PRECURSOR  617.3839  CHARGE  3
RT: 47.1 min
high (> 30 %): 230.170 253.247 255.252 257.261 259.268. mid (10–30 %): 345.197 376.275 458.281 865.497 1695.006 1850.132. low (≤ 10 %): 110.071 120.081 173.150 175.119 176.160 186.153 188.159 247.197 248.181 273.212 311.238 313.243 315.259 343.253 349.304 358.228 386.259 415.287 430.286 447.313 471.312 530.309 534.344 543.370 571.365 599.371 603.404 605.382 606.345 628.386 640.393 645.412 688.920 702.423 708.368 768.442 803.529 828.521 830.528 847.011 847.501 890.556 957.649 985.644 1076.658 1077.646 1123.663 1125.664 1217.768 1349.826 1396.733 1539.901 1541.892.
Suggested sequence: [TMT6plex]-DLIGK[TMT6plex]PYASAK[TMT6plex]
How sure: 99%
Not ruled out: none
Chemical formula: C77[13C]12H147N16[15N]3O22 | Precursor error: +0.9 ppm | Bond coverage: 10 of 10 | Source protein: Heat shock 70 kDa protein 17 (KIW84_053146, A0A9D4WS67) | Residues: 96-106 | Species: Pisum sativum | Neutral mass: 1849.130 Da | Order taken from the database: none
Fragment matches: 230.170 = intact tag; 865.497 = y6; 345.197 = b1; 458.281 = b2; 1850.132 = p; 376.275 = y1; 985.644 = b5; 571.365 = b3; 534.344 = y3; 957.649 = a5; 430.286 = a2; 447.313 = y2; 628.386 = b4; 605.382 = y4; 768.442 = y5; 543.370 = a3; 640.393 = y8^2; 702.423 = b9^2

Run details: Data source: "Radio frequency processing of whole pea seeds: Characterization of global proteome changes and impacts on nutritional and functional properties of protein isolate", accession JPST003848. Sample source (organism): Lathyrus oleraceus subsp. oleraceus. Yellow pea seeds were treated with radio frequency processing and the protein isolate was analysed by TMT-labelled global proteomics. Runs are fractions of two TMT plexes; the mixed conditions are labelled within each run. Sample conditions: material: seed protein isolate. The sample was digested using trypsin. Instrument used: Q Exactive.